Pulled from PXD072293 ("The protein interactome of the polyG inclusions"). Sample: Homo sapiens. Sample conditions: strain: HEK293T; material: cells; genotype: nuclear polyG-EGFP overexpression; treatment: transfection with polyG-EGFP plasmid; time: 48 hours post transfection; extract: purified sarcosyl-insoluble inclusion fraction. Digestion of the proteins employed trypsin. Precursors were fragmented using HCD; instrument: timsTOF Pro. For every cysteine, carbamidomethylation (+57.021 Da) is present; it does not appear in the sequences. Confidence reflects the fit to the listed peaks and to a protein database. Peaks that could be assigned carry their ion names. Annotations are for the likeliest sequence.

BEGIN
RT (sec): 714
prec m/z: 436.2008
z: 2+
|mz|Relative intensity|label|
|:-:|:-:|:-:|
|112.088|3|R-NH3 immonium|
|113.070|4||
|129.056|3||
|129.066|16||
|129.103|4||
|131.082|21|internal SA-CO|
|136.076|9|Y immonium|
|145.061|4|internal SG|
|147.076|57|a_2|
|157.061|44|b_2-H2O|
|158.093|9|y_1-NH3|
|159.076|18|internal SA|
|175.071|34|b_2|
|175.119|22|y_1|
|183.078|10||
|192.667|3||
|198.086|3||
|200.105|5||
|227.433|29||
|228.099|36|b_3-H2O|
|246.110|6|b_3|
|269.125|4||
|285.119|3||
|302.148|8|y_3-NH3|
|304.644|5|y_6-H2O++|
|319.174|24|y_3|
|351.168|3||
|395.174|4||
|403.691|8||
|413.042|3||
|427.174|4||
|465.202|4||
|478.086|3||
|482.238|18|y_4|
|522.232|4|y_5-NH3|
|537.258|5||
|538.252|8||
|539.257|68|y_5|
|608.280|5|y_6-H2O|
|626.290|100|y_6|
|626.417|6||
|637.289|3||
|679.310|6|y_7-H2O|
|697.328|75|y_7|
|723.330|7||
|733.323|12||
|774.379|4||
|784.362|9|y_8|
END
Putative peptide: SSASGYGSR (almost certain, 99%)
Mods: none
Molecular formula: C34H54N12O15
Monoisotopic mass: 870.3832 Da
Precursor error: +4.5 ppm
Intensity explained: 79%
Backbone bonds with an ion: 7 of 8
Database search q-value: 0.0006
From protein: SAFB-like transcription modulator (SLTM, Q9NWH9)
Location: 922-930
Protein's organism: Homo sapiens
Stretches of unproven order: G7-S8